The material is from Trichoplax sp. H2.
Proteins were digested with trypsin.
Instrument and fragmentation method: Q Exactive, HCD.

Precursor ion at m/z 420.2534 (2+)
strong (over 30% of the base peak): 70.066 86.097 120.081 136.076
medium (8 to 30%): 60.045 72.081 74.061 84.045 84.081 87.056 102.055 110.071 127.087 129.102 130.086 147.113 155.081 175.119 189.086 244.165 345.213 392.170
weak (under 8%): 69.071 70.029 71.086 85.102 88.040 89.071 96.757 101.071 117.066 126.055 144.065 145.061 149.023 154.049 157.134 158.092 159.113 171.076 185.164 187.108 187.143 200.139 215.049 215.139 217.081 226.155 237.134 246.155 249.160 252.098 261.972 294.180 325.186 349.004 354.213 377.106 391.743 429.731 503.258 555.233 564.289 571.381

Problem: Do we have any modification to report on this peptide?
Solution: No.

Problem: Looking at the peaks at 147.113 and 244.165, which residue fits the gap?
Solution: The gap equals 97.052 and corresponds to proline (P), which has a residue mass of 97.053.

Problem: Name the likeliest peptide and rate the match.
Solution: GPNLITPK (99%)

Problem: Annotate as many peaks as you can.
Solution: 70.066: immonium P, 74.061: immonium T, 84.081: immonium K-NH3, 86.097: immonium L/I, 87.056: immonium N, 127.087: a2, 129.102: y1-H2O, 130.086: y1-NH3, 147.113: y1, 155.081: b2, 226.155: y2-H2O, 244.165: y2, 252.098: b3-NH3, 325.186: internal PNL, 345.213: y3, 391.743: y7^2+, 571.381: y5

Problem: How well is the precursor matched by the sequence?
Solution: m/z calculated: 420.2529. Resulting error: +1.2 ppm.

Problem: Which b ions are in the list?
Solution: b2.

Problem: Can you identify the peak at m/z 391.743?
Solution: What appears at m/z 391.743 is y7^2+, namely the last 7 residues (PNLITPK), charge 2+.

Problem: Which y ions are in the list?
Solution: y1, y2, y3, y5 and y7.